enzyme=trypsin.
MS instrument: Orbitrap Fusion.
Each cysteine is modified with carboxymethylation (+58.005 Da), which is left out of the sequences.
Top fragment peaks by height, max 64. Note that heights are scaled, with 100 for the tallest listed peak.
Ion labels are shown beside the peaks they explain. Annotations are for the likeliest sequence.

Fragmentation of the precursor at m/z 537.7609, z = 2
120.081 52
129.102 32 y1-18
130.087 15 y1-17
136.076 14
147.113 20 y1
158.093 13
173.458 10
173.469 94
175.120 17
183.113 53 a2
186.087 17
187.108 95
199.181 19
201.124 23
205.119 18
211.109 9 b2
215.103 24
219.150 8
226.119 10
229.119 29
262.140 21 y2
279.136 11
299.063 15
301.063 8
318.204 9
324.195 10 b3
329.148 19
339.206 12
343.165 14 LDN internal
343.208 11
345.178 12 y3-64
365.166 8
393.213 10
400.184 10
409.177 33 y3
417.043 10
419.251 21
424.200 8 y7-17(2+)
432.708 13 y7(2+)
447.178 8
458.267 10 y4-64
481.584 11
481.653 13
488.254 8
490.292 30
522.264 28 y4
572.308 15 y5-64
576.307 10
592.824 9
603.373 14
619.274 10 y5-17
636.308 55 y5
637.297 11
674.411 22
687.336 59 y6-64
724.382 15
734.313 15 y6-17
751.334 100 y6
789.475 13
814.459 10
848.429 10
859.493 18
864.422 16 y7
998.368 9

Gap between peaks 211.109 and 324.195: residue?
Gap: 113.086 | Match: leucine or isoleucine (L/I) | Residue mass: 113.084

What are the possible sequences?
* [Gln->pyro-Glu]-QVLDNLM[Oxidation]DK (confidence 99%)

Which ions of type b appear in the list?
b2 and b3.

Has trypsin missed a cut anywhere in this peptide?
No missed cleavages.

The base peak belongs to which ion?
m/z 751.334 = y6; the last 6 residues (DNLMDK), charge 1+.

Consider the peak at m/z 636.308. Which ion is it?
m/z 636.308, ion y5, the last 5 residues (NLMDK), charge 1+.